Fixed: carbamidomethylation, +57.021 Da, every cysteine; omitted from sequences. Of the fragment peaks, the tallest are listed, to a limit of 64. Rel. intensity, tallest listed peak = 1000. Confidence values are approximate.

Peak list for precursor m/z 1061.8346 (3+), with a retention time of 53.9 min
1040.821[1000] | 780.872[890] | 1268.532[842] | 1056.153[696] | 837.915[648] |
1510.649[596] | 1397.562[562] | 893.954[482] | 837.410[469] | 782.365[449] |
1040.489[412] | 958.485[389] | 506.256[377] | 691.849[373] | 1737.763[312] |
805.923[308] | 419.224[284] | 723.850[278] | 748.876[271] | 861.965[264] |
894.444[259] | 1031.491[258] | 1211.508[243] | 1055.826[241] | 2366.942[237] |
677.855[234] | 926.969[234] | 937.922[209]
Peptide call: M(+15.99)RLEKEIETYHNLLEGGQEDFESSGAGK
Assignment confidence: high, 90%
Runners-up: none
Mods: oxidation on M1
Formula: C135H211N37O50S
Explained intensity: 79%
Cleavages seen: 10 of 27
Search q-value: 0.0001
Source protein: Keratin, type I cytoskeletal 9 (KRT9, P35527)
Location: 445-472
Taxon: Homo sapiens
Assigned peaks: y5 (419.224), y6 (506.256), b11++ (723.850), b12++ (780.872), y8 (782.365), b13++ (837.410), b13++ 13C (837.915), b14++ (893.954), y18++ (937.922), b15++ (958.485), precursor-CH4SO+++ (1040.489), precursor-CH4SO+++ 13C (1040.821), precursor-H2O+++ (1055.826), precursor-NH3+++ (1056.153), y12 (1211.508), y13 (1268.532), y14 (1397.562), y15 (1510.649), y17 (1737.763)

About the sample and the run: The specimen is from Aspergillus brasiliensis CBS 101740. Experimental condition: strain: CBS 101740; material: conidia; treatment: untreated control; dose: 0 J/cm2. Digestion enzyme: trypsin. Acquisition was done on Q Exactive HF.